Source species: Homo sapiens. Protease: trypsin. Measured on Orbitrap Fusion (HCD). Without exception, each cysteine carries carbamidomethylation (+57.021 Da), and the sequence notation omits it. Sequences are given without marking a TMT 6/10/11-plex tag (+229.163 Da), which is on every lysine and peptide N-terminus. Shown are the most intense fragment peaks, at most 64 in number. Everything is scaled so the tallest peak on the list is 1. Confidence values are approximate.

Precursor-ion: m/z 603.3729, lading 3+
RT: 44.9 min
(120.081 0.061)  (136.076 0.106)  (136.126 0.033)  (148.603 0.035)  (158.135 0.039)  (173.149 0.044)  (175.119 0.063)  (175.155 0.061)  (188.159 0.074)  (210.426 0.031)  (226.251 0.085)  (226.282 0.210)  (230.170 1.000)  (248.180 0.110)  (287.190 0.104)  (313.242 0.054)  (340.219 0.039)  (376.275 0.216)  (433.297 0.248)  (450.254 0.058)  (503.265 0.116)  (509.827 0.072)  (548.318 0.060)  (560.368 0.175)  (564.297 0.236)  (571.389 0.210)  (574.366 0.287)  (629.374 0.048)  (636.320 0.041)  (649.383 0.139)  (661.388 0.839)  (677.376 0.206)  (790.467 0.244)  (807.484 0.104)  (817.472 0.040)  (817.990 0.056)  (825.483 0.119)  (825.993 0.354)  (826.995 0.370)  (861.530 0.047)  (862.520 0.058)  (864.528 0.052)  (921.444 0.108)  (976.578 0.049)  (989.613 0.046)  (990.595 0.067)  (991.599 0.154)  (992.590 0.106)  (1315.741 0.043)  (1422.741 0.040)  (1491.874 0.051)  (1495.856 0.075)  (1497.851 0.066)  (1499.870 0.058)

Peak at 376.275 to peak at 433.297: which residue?
It works out to 57.022, which fits glycine (G) (residue mass 57.021).

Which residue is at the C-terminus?
That is lysine (K).

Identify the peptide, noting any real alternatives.
GYNLLKPMGK (0.99)

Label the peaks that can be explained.
y1 = 376.28, y2 = 433.30, y4 = 661.39, y5²⁺ = 509.83, b1 = 287.19, b2 = 450.25, b3 = 564.30, b4 = 677.38, b5 = 790.47, b6²⁺ = 574.37, a4 = 649.38, Imm-Y = 136.08, tag ion = 230.17

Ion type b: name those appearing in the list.
b1, b2, b3, b4, b5 and b6.

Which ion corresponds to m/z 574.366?
The peak at m/z 574.366 is b6²⁺: the first 6 residues (GYNLLK), charge 2+.